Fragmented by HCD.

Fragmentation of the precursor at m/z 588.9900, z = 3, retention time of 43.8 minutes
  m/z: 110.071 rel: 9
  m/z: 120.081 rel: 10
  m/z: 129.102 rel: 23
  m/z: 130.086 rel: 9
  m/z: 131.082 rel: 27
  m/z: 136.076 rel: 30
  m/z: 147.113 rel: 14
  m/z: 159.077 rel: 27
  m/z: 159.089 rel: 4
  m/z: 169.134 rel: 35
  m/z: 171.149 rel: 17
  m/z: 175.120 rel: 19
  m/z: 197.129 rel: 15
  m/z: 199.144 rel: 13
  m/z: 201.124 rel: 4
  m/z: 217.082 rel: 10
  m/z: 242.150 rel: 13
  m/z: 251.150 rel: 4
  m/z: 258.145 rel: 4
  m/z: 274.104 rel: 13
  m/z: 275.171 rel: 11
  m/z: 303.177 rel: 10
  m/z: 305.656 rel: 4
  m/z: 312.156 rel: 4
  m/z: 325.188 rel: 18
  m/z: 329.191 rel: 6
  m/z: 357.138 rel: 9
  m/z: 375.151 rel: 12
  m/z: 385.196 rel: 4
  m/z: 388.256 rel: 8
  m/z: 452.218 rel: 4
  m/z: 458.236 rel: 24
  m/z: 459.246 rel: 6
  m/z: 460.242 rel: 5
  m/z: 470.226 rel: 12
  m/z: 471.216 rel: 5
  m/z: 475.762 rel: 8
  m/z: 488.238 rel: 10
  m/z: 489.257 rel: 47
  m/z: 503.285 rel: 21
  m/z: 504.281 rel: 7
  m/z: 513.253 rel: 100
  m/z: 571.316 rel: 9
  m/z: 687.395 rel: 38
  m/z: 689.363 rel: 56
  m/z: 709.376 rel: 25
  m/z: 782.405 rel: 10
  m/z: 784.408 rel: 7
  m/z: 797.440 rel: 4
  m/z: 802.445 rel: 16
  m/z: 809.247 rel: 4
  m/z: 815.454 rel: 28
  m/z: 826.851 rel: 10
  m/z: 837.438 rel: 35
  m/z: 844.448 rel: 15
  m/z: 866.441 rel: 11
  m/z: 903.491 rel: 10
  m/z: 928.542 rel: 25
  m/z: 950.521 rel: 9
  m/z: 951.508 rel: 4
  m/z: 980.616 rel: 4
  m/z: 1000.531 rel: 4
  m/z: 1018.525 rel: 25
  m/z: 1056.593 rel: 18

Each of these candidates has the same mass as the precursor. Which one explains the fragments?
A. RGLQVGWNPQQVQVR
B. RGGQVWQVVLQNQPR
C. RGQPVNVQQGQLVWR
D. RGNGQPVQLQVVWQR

Answer: D, RGNGQPVQLQVVWQR. Looking at matched b and y ions, we get 2 for A, 1 for B, 2 for C and 14 for D.

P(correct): 99%
Peak labels:
- 175.12: y1
- 303.18: y2
- 489.26: y3
- 687.40: y5
- 815.45: y6
- 928.54: y7
- 1056.59: y8
- 385.20: b4
- 513.25: b5
- 305.66: b6(2+)
- 709.38: b7
- 837.44: b8
- 950.52: b9
- 475.76: b9(2+)
- 325.19: int(QPV)